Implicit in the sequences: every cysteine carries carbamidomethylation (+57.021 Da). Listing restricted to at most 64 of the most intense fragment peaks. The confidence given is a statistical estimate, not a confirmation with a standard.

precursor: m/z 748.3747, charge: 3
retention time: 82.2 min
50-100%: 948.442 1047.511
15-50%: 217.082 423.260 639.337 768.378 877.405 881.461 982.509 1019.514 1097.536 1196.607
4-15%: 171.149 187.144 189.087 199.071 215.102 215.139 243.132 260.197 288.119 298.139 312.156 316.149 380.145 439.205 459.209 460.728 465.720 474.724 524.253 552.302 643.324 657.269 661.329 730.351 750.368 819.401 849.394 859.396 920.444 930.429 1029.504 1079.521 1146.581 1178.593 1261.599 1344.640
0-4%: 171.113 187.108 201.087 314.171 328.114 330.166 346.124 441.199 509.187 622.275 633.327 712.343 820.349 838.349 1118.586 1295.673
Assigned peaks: 260.197 is y2+ +LK | 423.260 is y3+ +Y | 552.302 is y4+ +E | 639.337 is y5+ +S | 768.378 is y6+ +E | 881.461 is y7+ +L | 982.509 is y8+ +T | 1097.536 is y9+ +D | 1196.607 is y10+ +V | 1295.673 is y11+ +V | 661.329 is b5+ | 877.405 is b7+ +SE | 439.205 is b7++ | 948.442 is b8+ +A | 474.724 is b8++ | 1047.511 is b9+ +V | 524.253 is b9++ | 1146.581 is b10+ +V | 1261.599 is b11+ +D | 750.368 is y6-H2O+ | 1079.521 is y9-H2O+ | 1178.593 is y10-H2O+ | 643.324 is b5-H2O+ | 730.351 is b6-H2O+ | 859.396 is b7-H2O+ | 930.429 is b8-H2O+ | 465.720 is b8-H2O++ | 1029.504 is b9-H2O+ | 1344.640 is b12-H2O+ | 920.444 is a8+ | 1019.514 is a9+ | 1118.586 is a10+ | 171.113 is int AV | 187.108 is int VS | 187.144 is int TL-CO | 189.087 is int SE-CO | 199.071 is int SE-H2O | 201.087 is int EA | 215.102 is int VD | 215.139 is int TL | 217.082 is int SE | 243.132 is int LE | 288.119 is int SEA | 298.139 is int EVS-H2O | 312.156 is int DTL-H2O | 314.171 is int VVD | 316.149 is int EVS | 328.114 is int ESE-H2O | 330.166 is int DTL | 346.124 is int ESE | 380.145 is int SEY | 459.209 is int DTLE | 509.187 is int ESEY
Peptide call: EFREVSEAVVDTLESEYLK
Estimated probability: 0.99
Elemental formula: C99H155N23O36
Theoretical neutral mass: 2242.1005 Da
Bonds covered: 12 of 18
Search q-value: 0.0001
Residues whose order the peaks leave open: E1-V5, S6-E7, L18-K19

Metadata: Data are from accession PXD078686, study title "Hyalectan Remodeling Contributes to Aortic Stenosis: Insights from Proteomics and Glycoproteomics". The sample is from Homo sapiens. Sample conditions: material: aortic valve leaflet; extract: 4 M guanidine hydrochloride extract (core matrisome), deglycosylated. The peptides come from proteins digested with trypsin. Data were collected with HCD fragmentation on Q Exactive HF.